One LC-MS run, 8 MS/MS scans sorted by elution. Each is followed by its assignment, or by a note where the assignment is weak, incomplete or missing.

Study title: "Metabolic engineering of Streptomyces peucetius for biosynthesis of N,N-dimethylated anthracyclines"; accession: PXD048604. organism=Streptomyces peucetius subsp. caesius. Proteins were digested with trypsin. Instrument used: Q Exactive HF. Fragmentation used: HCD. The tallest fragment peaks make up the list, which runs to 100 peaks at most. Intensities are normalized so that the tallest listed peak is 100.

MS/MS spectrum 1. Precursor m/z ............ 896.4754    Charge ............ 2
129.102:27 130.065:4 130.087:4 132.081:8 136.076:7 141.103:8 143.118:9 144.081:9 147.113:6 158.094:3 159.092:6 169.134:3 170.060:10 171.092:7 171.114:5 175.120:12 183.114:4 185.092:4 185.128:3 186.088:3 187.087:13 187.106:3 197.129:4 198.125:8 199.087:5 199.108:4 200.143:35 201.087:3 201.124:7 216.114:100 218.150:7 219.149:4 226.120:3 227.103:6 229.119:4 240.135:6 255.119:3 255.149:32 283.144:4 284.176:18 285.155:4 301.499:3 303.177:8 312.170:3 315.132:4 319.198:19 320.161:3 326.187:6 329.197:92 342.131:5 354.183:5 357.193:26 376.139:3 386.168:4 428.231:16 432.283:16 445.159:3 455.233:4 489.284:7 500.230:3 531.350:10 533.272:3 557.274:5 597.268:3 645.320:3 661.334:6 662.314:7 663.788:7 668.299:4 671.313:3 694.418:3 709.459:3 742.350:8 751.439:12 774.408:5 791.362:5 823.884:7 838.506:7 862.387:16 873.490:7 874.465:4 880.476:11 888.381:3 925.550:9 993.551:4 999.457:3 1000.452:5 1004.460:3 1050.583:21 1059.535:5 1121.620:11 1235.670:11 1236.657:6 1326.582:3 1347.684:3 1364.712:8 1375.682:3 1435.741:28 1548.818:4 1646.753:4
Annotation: 147.113 y_1 +K, 218.150 y_2 +A, 319.198 y_3 +T, 432.283 y_4 +I, 531.350 y_5 +V, 694.418 y_6 +Y, 751.439 y_7 +G, 880.476 y_8 +E, 993.551 y_9 +L, 1050.583 y_10 +G, 1121.620 y_11 +A, 1235.670 y_12 +N, 1364.712 y_13 +E, 1435.741 y_14 +A, 1548.818 y_15 +I, 357.193 b_2 +[Carbamidomethyl]-WI, 428.231 b_3 +A, 557.274 b_4 +E, 671.313 b_5 +N, 742.350 b_6 +A, 129.102 y_1-H2O, 130.087 y_1-NH3, 201.124 y_2-NH3, 1347.684 y_13-NH3, 216.114 a_1, 329.197 a_2, 143.118 GL-CO internal, 158.094 NA-CO internal, 171.114 GL internal, 185.128 IA internal, 186.088 NA internal, 201.087 AE internal, 315.132 AEN internal, 320.161 GYV internal, 386.168 AENA internal, 136.076 immonium Y, 159.092 immonium W
Sequence: [Carbamidomethyl]-WIAENAGLEGYVITAK - strong

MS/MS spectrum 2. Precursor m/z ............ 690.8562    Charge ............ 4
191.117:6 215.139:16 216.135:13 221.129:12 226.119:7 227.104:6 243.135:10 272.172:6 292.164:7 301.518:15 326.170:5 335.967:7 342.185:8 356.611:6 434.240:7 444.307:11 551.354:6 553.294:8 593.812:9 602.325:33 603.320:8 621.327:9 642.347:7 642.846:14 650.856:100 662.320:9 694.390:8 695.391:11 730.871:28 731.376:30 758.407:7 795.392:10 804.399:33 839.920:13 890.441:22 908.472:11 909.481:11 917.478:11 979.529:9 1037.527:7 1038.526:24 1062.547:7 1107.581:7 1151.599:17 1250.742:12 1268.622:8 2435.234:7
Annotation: 444.307 y_3 +LRR, 602.325 y_10++, 650.856 y_11++ +P, 434.240 y_11+++, 730.871 y_12++ +C[Carbamidomethyl], 804.399 y_13++ +F, 839.920 y_14++ +A, 890.441 y_15++ +T, 216.135 b_2 +SK, 621.327 b_5 +IEY, 795.392 b_7 +SS, 908.472 b_8 +L, 1151.599 b_11 +ATA, 593.812 y_10-NH3++, 642.347 y_11-NH3++, 603.320 b_5-H2O, 1062.547 b_10-H2O, 215.139 IE-CO internal, 227.104 PE internal, 243.135 IE internal, 642.846 y_11-NH3++ iso1, 731.376 y_12++ iso1, 909.481 b_8 iso1
Sequence: SKIEYSSLATAFC[Carbamidomethyl]PPEFTVGELRR picked at isotope +2 - strong

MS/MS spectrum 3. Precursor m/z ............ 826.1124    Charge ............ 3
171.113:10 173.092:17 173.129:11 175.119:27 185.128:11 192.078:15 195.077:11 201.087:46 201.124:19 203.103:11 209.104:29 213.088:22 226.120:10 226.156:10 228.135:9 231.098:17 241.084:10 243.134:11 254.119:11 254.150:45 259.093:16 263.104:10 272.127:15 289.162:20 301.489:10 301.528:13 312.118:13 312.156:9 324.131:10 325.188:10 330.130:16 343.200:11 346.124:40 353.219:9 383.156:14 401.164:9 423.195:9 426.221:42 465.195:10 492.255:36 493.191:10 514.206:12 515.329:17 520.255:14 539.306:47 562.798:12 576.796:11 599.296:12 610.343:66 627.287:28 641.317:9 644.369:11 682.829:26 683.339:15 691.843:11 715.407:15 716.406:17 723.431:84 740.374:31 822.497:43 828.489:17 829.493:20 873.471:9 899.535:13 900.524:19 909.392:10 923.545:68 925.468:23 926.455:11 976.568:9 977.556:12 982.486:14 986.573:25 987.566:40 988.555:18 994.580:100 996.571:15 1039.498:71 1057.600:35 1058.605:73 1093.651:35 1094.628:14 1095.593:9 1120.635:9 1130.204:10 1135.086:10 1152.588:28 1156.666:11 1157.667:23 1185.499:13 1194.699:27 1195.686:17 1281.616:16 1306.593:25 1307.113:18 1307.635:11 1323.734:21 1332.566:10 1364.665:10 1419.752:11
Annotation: 175.119 y_1 +R, 289.162 y_2 +N, 426.221 y_3 +H, 539.306 y_4 +L, 610.343 y_5 +A, 723.431 y_6 +L, 822.497 y_7 +V, 923.545 y_8 +T, 994.580 y_9 +A, 1093.651 y_10 +V, 1194.699 y_11 +T, 1323.734 y_12 +E, 514.206 b_5, 627.287 b_6 +L, 740.374 b_7 +L, 925.468 b_10 +GGA, 982.486 b_11 +G, 1039.498 b_12 +G, 520.255 b_12++, 1152.588 b_13 +I, 576.796 b_13++, 1281.616 b_14 +E, 641.317 b_14++, 691.843 b_15++ +T, 976.568 y_9-H2O, 977.556 y_9-NH3, 1364.665 b_15-H2O, 682.829 b_15-H2O++, 599.296 a_6, 171.113 LG internal, 173.092 AT internal, 173.129 TV-CO internal, 185.128 LA internal, 201.124 TV internal, 203.103 ET-CO internal, 213.088 ET-H2O internal, 228.135 LGG internal, 231.098 ET internal, 243.134 IE internal
Sequence: SMTGHLLGGAGGIETVATVLALHNR picked at isotope +1 - very strong

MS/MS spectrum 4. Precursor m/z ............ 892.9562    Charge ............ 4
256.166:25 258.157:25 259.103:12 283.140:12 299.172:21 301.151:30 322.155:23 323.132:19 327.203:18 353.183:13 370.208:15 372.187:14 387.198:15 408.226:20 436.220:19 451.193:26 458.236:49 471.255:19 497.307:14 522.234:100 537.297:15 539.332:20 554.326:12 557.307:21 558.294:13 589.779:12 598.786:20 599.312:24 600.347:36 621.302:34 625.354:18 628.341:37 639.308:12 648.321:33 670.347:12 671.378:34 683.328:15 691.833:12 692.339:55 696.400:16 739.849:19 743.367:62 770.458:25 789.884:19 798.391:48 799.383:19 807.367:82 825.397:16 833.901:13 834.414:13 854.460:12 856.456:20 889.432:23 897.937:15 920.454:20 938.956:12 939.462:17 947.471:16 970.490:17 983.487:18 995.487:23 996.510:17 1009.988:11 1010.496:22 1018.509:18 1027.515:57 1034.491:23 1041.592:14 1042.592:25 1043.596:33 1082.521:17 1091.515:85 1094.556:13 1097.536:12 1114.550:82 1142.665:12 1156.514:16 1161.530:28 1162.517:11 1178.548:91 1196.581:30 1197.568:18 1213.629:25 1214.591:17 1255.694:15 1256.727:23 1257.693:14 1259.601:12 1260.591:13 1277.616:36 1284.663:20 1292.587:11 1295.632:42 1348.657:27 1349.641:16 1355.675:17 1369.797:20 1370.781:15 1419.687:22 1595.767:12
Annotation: 322.155 y_2 +M[Oxidation]R, 451.193 y_3 +E, 522.234 y_4 +A, 621.302 y_5 +V, 692.339 y_6 +A, 807.367 y_7 +D, 920.454 y_8 +L, 1034.491 y_9 +N, 1091.515 y_10 +G, 1178.548 y_11 +S, 589.779 y_11++, 1277.616 y_12 +V, 639.308 y_12++, 1348.657 y_13 +A, 1419.687 y_14 +A, 471.255 b_5, 599.312 b_6 +Q, 995.487 b_10, 1082.521 b_11 +S, 598.786 b_12++ +N, 1295.632 b_13 +V, 648.321 b_13++, 691.833 b_14++ +S, 1595.767 b_16 +NV, 798.391 b_16++, 833.901 b_17++ +A, 897.937 b_18++ +Q, 947.471 b_19++ +V, 1018.509 b_21++ +AA, 258.157 y_2-CH4SO, 387.198 y_3-CH4SO, 458.236 y_4-CH4SO, 557.307 y_5-CH4SO, 628.341 y_6-CH4SO, 743.367 y_7-CH4SO, 856.456 y_8-CH4SO, 970.490 y_9-CH4SO, 1027.515 y_10-CH4SO, 1114.550 y_11-CH4SO, 1161.530 y_11-NH3, 1259.601 y_12-H2O, 1260.591 y_12-NH3, 683.328 b_14-NH3++, 739.849 b_15-H2O++, 789.884 b_16-NH3++, 825.397 b_17-NH3++, 889.432 b_18-NH3++, 938.956 b_19-NH3++, 1009.988 b_21-NH3++, 256.166 AAL internal, 259.103 SGN internal, 283.140 SNV-H2O internal, 299.172 VAQ internal, 301.151 SNV internal, 327.203 AALA internal, 370.208 AQVA internal, 372.187 SNVA internal, 939.462 b_19-NH3++ iso1, 1010.496 b_21-NH3++ iso1
Sequence: AATNLQSHATSNVSNVAQVAALAAVSGNLDAVAEM[Oxidation]R picked at isotope +1 - very strong

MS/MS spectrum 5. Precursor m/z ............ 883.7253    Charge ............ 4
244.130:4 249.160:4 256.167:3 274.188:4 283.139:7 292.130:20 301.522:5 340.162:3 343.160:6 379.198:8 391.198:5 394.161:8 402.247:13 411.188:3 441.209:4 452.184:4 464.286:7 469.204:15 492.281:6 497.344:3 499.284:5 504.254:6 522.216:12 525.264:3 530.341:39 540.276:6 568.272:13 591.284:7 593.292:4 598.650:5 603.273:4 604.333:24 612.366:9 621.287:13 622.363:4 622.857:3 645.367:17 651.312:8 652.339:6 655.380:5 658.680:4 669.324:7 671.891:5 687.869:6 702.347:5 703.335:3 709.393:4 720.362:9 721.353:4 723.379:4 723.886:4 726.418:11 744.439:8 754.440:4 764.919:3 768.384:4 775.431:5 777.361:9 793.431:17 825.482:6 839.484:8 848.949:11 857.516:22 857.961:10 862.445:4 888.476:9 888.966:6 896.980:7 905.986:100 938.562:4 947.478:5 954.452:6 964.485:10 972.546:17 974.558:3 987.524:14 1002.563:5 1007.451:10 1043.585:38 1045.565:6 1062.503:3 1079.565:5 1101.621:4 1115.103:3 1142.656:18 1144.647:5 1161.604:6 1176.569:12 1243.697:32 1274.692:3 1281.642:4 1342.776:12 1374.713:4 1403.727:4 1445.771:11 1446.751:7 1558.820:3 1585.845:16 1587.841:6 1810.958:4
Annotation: 274.188 y_2 +VR, 402.247 y_4 +GA, 645.367 y_6 +GK[Carboxymethyl], 744.439 y_7 +V, 857.516 y_8 +L, 972.546 y_9 +D, 1043.585 y_10 +A, 1142.656 y_11 +V, 1243.697 y_12 +T, 622.363 y_12++, 1342.776 y_13 +V, 671.891 y_13++, 764.919 y_15++ +GE, 1585.845 y_16 +G, 793.431 y_16++, 1810.958 y_18 +PQ, 905.986 y_18++, 604.333 y_18+++, 987.524 y_19++ +Y, 658.680 y_19+++, 1079.565 y_21++ +AL, 1115.103 y_22++ +A, 394.161 b_3 +TEY, 522.216 b_4 +Q, 621.287 b_5 +V, 720.362 b_6 +V, 947.478 b_8 +NL, 1062.503 b_9 +D, 652.339 b_11++ +KL, 1374.713 b_12 +A, 687.869 b_12++, 1445.771 b_13 +A, 723.379 b_13++, 1558.820 b_14 +L, 848.949 y_17-NH3++, 896.980 y_18-H2O++, 603.273 b_5-H2O, 702.347 b_6-H2O, 703.335 b_6-NH3, 593.292 a_5, 244.130 DK internal, 256.167 LAA internal, 283.139 PQG internal, 292.130 YQ internal, 340.162 PQGG internal, 343.160 NLD internal, 391.198 YQV internal, 469.204 PQGGE internal, 568.272 PQGGEV internal, 723.886 b_13++ iso1
Sequence: TEYQVVNLDKLAALYPQGGEVTVADLVGK[Carboxymethyl]GAVR - moderate

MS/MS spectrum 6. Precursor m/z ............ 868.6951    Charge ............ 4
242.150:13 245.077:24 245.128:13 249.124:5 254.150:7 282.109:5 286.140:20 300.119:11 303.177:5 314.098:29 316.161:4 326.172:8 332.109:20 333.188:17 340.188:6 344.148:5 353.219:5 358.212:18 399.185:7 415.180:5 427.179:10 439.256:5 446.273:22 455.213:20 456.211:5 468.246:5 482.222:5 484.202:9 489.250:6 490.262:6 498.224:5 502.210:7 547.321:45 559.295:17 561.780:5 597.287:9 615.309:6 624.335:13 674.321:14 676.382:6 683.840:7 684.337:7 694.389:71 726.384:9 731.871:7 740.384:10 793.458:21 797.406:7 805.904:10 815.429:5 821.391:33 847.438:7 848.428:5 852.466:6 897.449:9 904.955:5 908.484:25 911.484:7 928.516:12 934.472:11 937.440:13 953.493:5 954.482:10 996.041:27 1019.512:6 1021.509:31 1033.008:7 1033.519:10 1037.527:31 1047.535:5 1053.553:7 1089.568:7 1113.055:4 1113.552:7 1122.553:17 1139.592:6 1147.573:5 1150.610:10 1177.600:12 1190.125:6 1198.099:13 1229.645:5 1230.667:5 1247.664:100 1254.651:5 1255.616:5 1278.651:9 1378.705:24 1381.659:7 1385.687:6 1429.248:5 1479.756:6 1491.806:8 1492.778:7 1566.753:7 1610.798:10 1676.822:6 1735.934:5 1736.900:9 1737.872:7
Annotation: 333.188 y_3 +TGR, 446.273 y_4 +I, 547.321 y_5 +T, 694.389 y_6 +F, 793.458 y_7 +V, 908.484 y_8 +D, 1037.527 y_9 +E, 1150.610 y_10 +I, 1247.664 y_11 +P, 624.335 y_11++, 1378.705 y_12 +M, 797.406 y_27++++, 286.140 b_3 +AVD, 415.180 b_4 +E, 502.210 b_5 +S, 1047.535 b_18++, 1113.055 b_19++ +M, 316.161 y_3-NH3, 676.382 y_6-H2O, 1019.512 y_9-H2O, 1229.645 y_11-H2O, 484.202 b_5-H2O, 597.287 b_6-H2O, 245.077 DE internal, 245.128 PF internal, 249.124 FT internal, 314.098 DES-H2O internal, 332.109 DES internal, 340.188 PIE internal, 344.148 VDE internal, 358.212 PFL internal, 455.213 PIED internal, 489.250 PFLM internal, 1113.552 b_19++ iso1
Sequence: AVDESIPQPERDVDK[Carbamidomethyl]PFLMPIEDVFTITGR - weak; AVDESIPQPE[Carbamidomethyl]RDVDKPFLMPIEDVFTITGR - very weak; AVDESIPQPERD[Carbamidomethyl]VDKPFLMPIEDVFTITGR - very weak; AVDESIPQPERDVD[Carbamidomethyl]KPFLMPIEDVFTITGR - very weak

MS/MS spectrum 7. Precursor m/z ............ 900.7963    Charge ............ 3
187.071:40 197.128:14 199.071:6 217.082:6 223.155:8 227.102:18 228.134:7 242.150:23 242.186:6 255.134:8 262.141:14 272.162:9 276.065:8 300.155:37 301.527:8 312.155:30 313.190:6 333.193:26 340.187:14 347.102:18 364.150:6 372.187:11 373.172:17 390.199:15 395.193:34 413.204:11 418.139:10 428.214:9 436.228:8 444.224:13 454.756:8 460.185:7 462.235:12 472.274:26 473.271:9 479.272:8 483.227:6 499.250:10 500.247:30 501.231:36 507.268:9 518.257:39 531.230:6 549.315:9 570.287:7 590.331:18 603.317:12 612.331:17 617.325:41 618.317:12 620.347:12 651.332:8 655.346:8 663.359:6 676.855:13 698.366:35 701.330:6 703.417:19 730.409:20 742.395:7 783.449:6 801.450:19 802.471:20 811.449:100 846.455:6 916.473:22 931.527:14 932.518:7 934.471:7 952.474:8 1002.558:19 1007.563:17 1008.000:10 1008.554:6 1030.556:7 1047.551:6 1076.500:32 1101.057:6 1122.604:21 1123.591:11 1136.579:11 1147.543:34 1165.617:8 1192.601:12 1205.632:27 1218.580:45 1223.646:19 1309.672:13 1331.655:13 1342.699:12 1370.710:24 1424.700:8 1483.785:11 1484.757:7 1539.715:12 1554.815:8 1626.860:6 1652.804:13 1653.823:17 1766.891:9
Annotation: 333.193 y_2 +WK, 462.235 y_3 +E, 590.331 y_4 +K, 703.417 y_5 +L, 802.471 y_6 +V, 931.527 y_7 +E, 1002.558 y_8 +A, 1165.617 y_9 +Y, 1309.672 y_11 +GS, 655.346 y_11++, 1424.700 y_12 +D, 1539.715 y_13 +D, 1652.804 y_14 +I, 1101.057 y_19++, 1136.579 y_20++ +A, 187.071 b_2 +DA, 300.155 b_3 +L, 428.214 b_4 +Q, 499.250 b_5 +A, 570.287 b_6 +A, 934.471 b_9 +VQH, 1047.551 b_10 +I, 444.224 y_3-H2O, 618.317 y_10-NH3++, 916.473 b_9-H2O, 272.162 a_3, 242.150 AAV internal, 364.150 YAE internal, 436.228 AVQH internal
Sequence: DALQAAVQHIIDDGSYAEVLKEWK picked at isotope +1 - very strong

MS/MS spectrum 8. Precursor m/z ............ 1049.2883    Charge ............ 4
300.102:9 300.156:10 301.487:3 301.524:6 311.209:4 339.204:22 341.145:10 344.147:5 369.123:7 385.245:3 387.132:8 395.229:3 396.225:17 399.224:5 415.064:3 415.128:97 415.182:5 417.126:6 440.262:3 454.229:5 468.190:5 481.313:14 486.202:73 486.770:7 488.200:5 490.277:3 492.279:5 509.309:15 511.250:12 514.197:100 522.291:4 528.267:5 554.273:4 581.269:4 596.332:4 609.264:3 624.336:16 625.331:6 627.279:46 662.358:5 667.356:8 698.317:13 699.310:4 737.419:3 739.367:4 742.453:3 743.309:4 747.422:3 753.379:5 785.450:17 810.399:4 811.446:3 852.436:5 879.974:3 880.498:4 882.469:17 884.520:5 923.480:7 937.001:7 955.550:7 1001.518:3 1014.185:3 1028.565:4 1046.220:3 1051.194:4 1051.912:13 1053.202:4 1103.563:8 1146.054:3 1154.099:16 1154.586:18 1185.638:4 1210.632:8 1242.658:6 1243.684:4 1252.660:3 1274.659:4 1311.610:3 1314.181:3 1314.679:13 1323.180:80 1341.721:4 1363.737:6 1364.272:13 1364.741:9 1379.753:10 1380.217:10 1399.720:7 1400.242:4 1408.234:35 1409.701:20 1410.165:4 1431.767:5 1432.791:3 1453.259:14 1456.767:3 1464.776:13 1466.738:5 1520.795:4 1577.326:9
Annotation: 490.277 y_4, 486.770 y_9++, 662.358 y_12++ +THL, 747.422 y_14++ +GI, 811.446 y_15++ +Q, 879.974 y_16++ +H, 937.001 y_17++ +N, 1001.518 y_18++ +E, 1103.563 y_20++ +GF, 1154.099 y_21++ +T, 1210.632 y_22++ +L, 1274.659 y_23++ +Q, 1323.180 y_24++ +P, 882.469 y_24+++, 1379.753 y_25++ +L, 1408.234 y_26++ +G, 1464.776 y_27++ +L, 1577.326 y_29++ +PQ, 1051.912 y_29+++, 300.102 b_3 +C[Pyro-carbamidomethyl]VG, 415.128 b_4 +D, 514.197 b_5 +V, 627.279 b_6 +L, 698.317 b_7 +A, 1314.181 y_24-H2O++, 1314.679 y_24-NH3++, 1399.720 y_26-NH3++, 609.264 b_6-H2O, 387.132 a_4, 486.202 a_5, 300.156 LAD internal, 339.204 PQL internal, 341.145 DPQ internal, 344.147 DID internal, 396.225 PQLG internal, 399.224 DVLA internal, 415.182 ADID internal, 454.229 IDPQ internal, 509.309 PQLGL internal
Sequence: C[Pyro-carbamidomethyl]VGDVLADIDPQLGLPQLTGFENHQGITHLGPTARPFAR - moderate